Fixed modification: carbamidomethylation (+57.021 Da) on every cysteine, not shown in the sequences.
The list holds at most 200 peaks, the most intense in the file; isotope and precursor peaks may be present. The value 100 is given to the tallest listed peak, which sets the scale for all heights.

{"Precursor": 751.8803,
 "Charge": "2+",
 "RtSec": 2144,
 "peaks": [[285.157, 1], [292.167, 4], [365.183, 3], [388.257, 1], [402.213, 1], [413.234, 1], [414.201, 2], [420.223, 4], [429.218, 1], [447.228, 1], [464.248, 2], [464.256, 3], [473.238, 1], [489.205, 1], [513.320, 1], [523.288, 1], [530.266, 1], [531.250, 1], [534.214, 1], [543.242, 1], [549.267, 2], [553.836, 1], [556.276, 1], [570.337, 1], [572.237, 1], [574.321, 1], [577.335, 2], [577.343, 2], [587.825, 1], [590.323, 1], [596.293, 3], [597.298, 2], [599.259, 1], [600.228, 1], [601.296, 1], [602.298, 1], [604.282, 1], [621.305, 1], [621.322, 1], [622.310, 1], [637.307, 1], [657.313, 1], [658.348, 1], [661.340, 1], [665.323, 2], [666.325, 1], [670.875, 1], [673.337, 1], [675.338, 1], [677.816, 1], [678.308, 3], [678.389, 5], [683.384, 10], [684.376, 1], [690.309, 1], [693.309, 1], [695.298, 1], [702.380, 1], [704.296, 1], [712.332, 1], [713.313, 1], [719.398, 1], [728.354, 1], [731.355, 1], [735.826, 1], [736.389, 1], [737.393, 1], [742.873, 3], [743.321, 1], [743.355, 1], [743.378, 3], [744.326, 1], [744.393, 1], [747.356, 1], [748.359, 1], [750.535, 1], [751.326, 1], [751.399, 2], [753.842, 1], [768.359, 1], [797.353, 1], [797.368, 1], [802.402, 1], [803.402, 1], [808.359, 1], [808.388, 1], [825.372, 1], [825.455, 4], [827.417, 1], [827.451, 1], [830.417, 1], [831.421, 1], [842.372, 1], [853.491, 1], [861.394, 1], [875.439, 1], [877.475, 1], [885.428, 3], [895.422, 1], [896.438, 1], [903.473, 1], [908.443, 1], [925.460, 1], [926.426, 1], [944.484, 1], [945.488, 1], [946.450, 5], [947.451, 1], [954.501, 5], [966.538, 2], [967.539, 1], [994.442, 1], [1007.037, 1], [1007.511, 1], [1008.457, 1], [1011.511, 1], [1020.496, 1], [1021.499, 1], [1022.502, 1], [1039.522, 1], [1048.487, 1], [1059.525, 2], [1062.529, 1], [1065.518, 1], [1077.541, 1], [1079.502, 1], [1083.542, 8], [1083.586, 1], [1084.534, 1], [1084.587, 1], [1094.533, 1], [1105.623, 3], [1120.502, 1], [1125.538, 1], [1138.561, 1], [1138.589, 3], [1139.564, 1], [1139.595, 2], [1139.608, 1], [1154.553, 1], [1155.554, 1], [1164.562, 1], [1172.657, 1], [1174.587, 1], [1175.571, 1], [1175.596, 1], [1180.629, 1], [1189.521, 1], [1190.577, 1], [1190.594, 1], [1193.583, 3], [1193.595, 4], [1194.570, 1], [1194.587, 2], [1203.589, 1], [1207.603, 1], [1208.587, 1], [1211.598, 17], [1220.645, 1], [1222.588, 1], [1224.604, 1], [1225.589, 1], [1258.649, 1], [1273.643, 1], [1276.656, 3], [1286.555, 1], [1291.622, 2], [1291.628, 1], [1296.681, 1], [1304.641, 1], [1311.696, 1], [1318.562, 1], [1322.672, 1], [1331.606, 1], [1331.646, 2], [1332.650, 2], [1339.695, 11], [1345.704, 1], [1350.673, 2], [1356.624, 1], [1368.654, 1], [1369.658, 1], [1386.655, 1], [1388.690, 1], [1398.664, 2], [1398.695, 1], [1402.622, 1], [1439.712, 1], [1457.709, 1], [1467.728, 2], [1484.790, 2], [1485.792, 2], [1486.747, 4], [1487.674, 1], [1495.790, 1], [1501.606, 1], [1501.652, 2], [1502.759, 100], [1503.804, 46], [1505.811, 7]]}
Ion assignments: y3 at 365.183 | y4 at 464.256 | y5 at 577.335 | y6 at 678.389 | y7 at 825.455 | y7(2+) at 413.234 | y8 at 954.501 | y9 at 1083.542 | y10 at 1211.598 | y11 at 1339.695 | b2 at 292.167 | b3 at 420.223 | b4 at 549.267 | b5 at 678.308 | b6 at 825.372 | b7 at 926.426 | b8 at 1039.522 | b9 at 1138.589 | b10 at 1225.589 | y4-17 at 447.228 | y9-18 at 1065.518 | y10-18 at 1193.583 | y10-17 at 1194.570 | y11-17 at 1322.672 | y11-18(2+) at 661.340 | b3-18 at 402.213 | b4-18 at 531.250 | b6-17 at 808.359 | b10-18 at 1207.603 | b10-17 at 1208.587 | a8 at 1011.511 | precursor-18(2+) at 742.873 | precursor-17(2+) at 743.378 | precursor at 1502.759 | b9 13C at 1139.595 | y10-18 13C at 1194.587
Ranked matches:
  YKQEEFTIVSMK	99%
Chemical formula: C68H107N15O21S
Error: -1.7 ppm
Bonds covered: 10 of 11
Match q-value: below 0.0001
Source protein: Aspartate-semialdehyde dehydrogenase (asd, A0A3M7TC53)
Protein positions: 45-56
Precursor neutral mass: 1501.746 Da
Residues whose order the peaks leave open: M11-K12

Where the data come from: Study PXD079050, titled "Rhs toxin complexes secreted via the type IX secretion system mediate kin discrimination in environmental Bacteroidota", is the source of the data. This one is from Chryseobacterium nematophagum. Experimental condition: material: culture supernatant (secreted proteins); time: overnight culture; extract: TCA precipitation. Cleaved with trypsin. Instrument of acquisition: timsTOF HT.